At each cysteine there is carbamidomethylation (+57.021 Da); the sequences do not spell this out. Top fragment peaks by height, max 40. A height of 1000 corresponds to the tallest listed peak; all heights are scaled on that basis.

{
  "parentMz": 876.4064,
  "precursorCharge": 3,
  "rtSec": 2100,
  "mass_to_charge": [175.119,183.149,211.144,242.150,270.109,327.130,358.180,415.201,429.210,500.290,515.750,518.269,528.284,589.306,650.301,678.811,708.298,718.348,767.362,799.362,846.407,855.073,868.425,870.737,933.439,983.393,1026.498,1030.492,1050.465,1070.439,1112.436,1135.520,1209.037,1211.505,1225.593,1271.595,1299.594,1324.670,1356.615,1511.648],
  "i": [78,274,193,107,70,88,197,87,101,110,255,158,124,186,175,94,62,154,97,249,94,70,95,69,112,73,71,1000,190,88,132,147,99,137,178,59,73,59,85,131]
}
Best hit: PLM(+15.99)GLGQADKDEGPGDPSQEAGTQGR, probability 99%
PTMs: oxidation on M3
Chemical formula: C106H171N33O43S
Theoretical neutral mass: 2626.1929 Da
Mass error: +1.7 ppm
Cleavages seen: 13 of 25
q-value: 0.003
Protein: Opioid growth factor receptor (Ogfr, Q99PG2)
Location: 293-318
Residues the ladder does not order: P1-L2, G6-E12, P14-D16, G22-G25
Fragment matches:
m/z 175.119: y1
m/z 183.149: a2
m/z 211.144: b2
m/z 270.109: PGD internal
m/z 327.130: GPGD internal
m/z 358.180: b3
m/z 415.201: b4
m/z 500.290: a5
m/z 515.750: y10²⁺
m/z 518.269: y5
m/z 528.284: b5
m/z 589.306: y6
m/z 650.301: y13²⁺
m/z 678.811: y14²⁺
m/z 718.348: y7
m/z 799.362: b16²⁺
m/z 846.407: y8
m/z 855.073: precursor-CH4SO³⁺
m/z 870.737: precursor-NH3³⁺
m/z 933.439: y9
m/z 1030.492: y10
m/z 1050.465: y21²⁺
m/z 1135.520: y23²⁺
m/z 1209.037: y24²⁺
m/z 1271.595: b12
m/z 1299.594: y13
m/z 1356.615: y14

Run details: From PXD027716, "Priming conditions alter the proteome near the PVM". Taxonomy: Mus musculus. Experimental condition: strain: T. gondii ME49 expressing GFP and luciferase; material: bone marrow-derived dendritic cells; treatment: Toxoplasma gondii infection; time: 2 h post-infection. Digestion: trypsin. These are HCD spectra acquired on Q Exactive HF.